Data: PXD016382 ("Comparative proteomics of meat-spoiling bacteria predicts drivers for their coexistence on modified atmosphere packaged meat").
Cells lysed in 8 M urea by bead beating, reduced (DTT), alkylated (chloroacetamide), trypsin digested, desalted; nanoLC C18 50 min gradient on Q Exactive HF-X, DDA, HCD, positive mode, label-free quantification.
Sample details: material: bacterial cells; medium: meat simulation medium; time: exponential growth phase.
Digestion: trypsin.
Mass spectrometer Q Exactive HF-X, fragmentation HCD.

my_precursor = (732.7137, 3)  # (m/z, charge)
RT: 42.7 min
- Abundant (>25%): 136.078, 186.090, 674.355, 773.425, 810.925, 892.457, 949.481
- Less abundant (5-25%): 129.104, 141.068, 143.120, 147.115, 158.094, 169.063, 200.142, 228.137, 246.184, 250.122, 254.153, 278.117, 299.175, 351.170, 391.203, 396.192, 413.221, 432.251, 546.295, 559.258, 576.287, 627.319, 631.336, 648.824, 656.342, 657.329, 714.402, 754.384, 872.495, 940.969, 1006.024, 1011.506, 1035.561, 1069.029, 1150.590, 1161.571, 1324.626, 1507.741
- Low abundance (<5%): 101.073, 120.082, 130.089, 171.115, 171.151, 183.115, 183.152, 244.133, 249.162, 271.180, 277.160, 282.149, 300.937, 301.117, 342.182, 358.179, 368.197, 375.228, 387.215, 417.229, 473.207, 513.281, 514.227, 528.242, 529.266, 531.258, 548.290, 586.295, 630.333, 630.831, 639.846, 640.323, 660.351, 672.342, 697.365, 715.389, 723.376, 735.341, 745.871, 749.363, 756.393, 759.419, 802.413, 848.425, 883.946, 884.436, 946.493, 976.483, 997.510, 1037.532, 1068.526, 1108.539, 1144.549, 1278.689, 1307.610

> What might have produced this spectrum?
ANLNYINDKDYVVQNGEVK
Match confidence: 0.99

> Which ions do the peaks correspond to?
101.073  Imm-Q
129.104  y1-H2O
130.089  y1-NH3
136.078  Imm-Y
147.115  y1
158.094  a2
169.063  b2-NH3
186.090  b2
200.142  internal-NL-CO
228.137  internal-NL
244.133  internal-DK
246.184  y2
249.162  internal-YI-CO
250.122  internal-NY-CO
271.180  a3
277.160  internal-YI
278.117  internal-NY
282.149  b3-NH3
299.175  b3
301.117  internal-NGE
342.182  internal-NLN
358.179  internal-NDK
375.228  y3
387.215  y7++
391.203  internal-LNY
396.192  b4-NH3
413.221  b4
432.251  y4
473.207  internal-NDKD
529.266  y5-NH3
546.295  y5
548.290  a5
559.258  b5-NH3
576.287  b5
631.336  y11-NH3++
639.846  y11++
656.342  y6-H2O
657.329  y6-NH3
672.342  b6-NH3
674.355  y6
697.365  y12++
745.871  y13-NH3++
754.384  y13++
756.393  y7-NH3
773.425  y7
802.413  y14-NH3++
810.925  y14++
872.495  y8
883.946  y15-NH3++
892.457  y15++
940.969  y16-NH3++
949.481  y16++
997.510  y17-NH3++
1006.024  y17++
1035.561  y9
1144.549  b10-NH3
1150.590  y10
1161.571  b10
1278.689  y11
1307.610  b11-NH3
1324.626  b11

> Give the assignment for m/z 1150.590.
Assignment for m/z 1150.590: y10, i.e. the last 10 residues (DYVVQNGEVK), charge 1+.

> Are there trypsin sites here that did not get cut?
Yes; the enzyme missed 1, after K9.

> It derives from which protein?
Protein translocase subunit SecA (secA, A0AB35G0V7, Leuconostoc gelidum), residues 312 to 330; the same sequence is also encoded elsewhere (other genes: 1).